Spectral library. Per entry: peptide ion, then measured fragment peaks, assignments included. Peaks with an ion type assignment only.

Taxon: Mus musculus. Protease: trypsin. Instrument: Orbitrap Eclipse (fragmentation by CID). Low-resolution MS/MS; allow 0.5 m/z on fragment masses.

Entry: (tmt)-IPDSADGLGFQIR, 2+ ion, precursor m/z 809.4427
315.26 14.0 = a_1
343.32 30.5 = b_1
416.23 10.6 = y_3
555.33 28.3 = b_3
563.33 14.8 = y_4
620.28 5.8 = y_5
638.36 5.7 = y_12²⁺
713.40 6.1 = b_5
790.36 70.7 = y_7
791.41 25.0 = y_7 iso1
800.39 22.6 = precursor-H2O²⁺
828.37 38.9 = b_6
905.45 3.9 = y_8
998.50 4.4 = b_8
1055.44 4.4 = b_9
1063.55 44.0 = y_10
1275.51 100.0 = y_12
1276.71 12.0 = y_12 iso1
Confidence in the match: near certain

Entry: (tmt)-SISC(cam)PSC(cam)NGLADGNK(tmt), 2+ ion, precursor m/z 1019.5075
317.18 3.4 = b_1
376.26 9.3 = y_1
402.21 3.9 = a_2
430.21 10.8 = b_2
473.19 2.9 = y_2-NH3
490.33 2.9 = y_2
499.12 3.2 = b_3-H2O
517.19 7.8 = b_3
530.26 3.2 = y_3-NH3
547.40 79.5 = y_3
548.40 3.3 = y_3 iso1
649.25 15.6 = a_4
662.36 10.4 = y_4
677.24 21.3 = b_4
681.30 3.5 = y_11²⁺
733.35 14.1 = y_5
761.28 3.2 = y_12²⁺
846.51 5.3 = y_6
903.33 13.6 = y_7
993.31 5.1 = a_7
1135.38 10.3 = b_8
1177.42 5.1 = y_9
1192.37 4.5 = b_9
1264.53 3.0 = y_10
1305.55 10.7 = b_10
1343.60 2.8 = y_11-H2O
1361.64 49.8 = y_11
1362.79 3.6 = y_11 iso1
1474.64 7.5 = b_12-NH3
1491.60 100.0 = b_12
1521.62 12.8 = y_12
1608.64 15.8 = y_13
1609.57 3.2 = y_13 iso1
1721.71 3.4 = y_14
Confidence in the match: near certain